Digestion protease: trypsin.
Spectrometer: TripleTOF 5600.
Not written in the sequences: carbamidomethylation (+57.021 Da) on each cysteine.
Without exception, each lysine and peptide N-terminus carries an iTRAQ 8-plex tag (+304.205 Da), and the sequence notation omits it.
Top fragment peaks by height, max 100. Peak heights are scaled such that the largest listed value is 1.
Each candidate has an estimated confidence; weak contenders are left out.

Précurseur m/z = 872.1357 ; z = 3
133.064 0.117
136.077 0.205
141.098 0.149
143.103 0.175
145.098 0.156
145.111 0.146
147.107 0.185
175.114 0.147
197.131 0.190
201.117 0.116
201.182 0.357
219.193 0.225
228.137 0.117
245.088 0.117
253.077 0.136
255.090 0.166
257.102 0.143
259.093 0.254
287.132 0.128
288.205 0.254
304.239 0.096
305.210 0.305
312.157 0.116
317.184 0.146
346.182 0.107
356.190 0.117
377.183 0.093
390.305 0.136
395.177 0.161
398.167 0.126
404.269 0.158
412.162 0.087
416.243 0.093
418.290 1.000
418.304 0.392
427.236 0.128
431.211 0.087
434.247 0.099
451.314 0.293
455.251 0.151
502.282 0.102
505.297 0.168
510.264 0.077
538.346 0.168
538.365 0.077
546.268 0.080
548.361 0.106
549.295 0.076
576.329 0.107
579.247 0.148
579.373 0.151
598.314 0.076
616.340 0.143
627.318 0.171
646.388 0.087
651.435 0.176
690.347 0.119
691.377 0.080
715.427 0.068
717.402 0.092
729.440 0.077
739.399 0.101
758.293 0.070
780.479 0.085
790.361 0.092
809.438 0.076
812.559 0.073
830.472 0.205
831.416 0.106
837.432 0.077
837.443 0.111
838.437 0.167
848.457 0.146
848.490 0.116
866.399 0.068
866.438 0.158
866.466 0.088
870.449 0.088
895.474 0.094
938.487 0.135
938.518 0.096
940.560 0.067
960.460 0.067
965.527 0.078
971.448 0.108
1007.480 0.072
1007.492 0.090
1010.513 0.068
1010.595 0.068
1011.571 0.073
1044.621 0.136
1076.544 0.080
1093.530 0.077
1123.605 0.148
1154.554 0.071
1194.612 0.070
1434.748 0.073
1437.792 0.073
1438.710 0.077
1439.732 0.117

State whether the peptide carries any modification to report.
No.

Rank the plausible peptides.
IPMTTPVFTQAIDDELSK 0.99

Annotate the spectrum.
{"305.210": "tag ion", "377.183": "FTQ internal", "390.305": "a1", "418.290": "b1", "451.314": "y1", "538.346": "y2", "627.318": "PMTTPV internal", "646.388": "b3", "651.435": "y3", "729.440": "b4-H2O", "780.479": "y4", "830.472": "b5-H2O", "848.490": "b5", "866.466": "prec-NH3+++", "1010.513": "y6", "1044.621": "b7", "1123.605": "y7"}